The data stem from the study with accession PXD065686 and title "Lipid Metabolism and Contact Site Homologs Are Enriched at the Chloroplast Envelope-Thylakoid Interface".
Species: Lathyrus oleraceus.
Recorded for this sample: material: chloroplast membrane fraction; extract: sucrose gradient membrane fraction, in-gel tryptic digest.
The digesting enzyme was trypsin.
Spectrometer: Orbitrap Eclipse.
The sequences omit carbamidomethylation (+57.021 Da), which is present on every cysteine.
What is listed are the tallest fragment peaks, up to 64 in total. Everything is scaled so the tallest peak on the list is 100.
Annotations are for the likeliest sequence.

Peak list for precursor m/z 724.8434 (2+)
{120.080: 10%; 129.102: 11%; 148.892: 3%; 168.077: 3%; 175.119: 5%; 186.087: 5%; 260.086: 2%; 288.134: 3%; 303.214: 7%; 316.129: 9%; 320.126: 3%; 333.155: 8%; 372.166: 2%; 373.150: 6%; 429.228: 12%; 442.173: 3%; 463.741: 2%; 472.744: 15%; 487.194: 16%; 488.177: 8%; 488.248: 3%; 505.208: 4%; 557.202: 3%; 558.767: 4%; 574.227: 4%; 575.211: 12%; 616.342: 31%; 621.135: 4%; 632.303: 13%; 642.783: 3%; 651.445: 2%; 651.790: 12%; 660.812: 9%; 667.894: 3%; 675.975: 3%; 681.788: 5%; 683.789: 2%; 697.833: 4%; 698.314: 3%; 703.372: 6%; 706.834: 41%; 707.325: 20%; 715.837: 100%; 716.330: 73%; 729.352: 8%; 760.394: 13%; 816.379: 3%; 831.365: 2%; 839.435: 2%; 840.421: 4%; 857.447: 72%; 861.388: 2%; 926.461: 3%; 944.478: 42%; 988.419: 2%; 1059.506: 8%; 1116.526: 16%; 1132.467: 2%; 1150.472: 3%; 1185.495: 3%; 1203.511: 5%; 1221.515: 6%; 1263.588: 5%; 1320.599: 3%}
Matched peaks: [(120.080, "F immonium"), (129.102, "y1-18"), (168.077, "b2-18"), (186.087, "b2"), (260.086, "internal GDS"), (303.214, "y2"), (316.129, "b3-17"), (320.126, "internal FGD"), (333.155, "b3"), (372.166, "b4-18"), (373.150, "b4-17"), (429.228, "y8^2"), (463.741, "y9-18^2"), (472.744, "y9^2"), (487.194, "b5-18"), (488.177, "b5-17"), (505.208, "b5"), (558.767, "y11^2"), (574.227, "b6-18"), (575.211, "b6-17"), (616.342, "y5"), (632.303, "y12^2"), (642.783, "b13-18^2"), (651.790, "b13^2"), (660.812, "y13^2"), (703.372, "y6"), (715.837, "parent-18^2"), (716.330, "parent-17^2"), (760.394, "y7"), (839.435, "y8-18"), (840.421, "y8-17"), (857.447, "y8"), (926.461, "y9-18"), (944.478, "y9"), (1059.506, "y10"), (1116.526, "y11"), (1263.588, "y12")]
Suggested sequence: QGFGDSPGSPSERK, probability 0.99
Modified residues: none
Monoisotopic mass: 1447.6692 Da
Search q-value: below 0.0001
Protein: Protein TIC 40, chloroplastic (KIW84_054168, A0A9D4WSE0)
Protein's organism: Pisum sativum
Precursor neutral mass: 1447.672 Da
Residues the ladder does not order: P10-E12